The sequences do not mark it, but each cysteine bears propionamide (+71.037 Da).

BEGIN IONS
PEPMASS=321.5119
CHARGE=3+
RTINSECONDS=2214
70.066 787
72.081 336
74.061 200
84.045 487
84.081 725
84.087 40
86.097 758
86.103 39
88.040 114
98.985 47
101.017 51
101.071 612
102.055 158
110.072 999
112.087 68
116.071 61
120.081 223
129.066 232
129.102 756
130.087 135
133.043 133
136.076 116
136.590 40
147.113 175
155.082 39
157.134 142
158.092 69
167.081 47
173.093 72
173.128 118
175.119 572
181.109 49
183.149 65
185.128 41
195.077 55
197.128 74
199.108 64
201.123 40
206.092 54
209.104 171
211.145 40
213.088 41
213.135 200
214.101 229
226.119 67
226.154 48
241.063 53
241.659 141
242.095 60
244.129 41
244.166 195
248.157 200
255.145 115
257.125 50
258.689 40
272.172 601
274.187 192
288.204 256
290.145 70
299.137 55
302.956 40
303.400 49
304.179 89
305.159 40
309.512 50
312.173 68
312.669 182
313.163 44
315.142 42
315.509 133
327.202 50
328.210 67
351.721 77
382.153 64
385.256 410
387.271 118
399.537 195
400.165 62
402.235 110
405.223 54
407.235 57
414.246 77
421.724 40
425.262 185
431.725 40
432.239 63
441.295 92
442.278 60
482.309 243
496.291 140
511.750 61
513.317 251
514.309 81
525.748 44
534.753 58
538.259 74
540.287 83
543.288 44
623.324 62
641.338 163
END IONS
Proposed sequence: HALTDHLR 0.99
Formula: C41H67N15O12
Precursor error: +4.7 ppm
Intensity explained: 28%
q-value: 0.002
From protein: Zinc finger protein 37 homolog (ZFP37, Q9Y6Q3)
Location: 362-369
Organism: Homo sapiens
Matched peaks: 74.061 is Imm-T; 86.097 is Imm-L/I; 88.040 is Imm-D; 110.072 is Imm-H; 112.087 is Imm-R-17; 158.092 is y1-17; 175.119 is y1; 181.109 is a2; 209.104 is b2; 213.135 is y3(2+); 288.204 is y2; 304.179 is b3-18; 315.509 is parent-18(3+); 405.223 is b4-18; 425.262 is y3; 538.259 is b5; 540.287 is y4; 623.324 is y5-18; 641.338 is y5

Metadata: The analysed material came from Homo sapiens. The sample: material: anti-Flag immunoprecipitate from whole-cell lysate; extract: Flag affinity pull-down, SDS-PAGE gel bands. Digested with trypsin. Instrument: Q Exactive HF; fragmentation: HCD.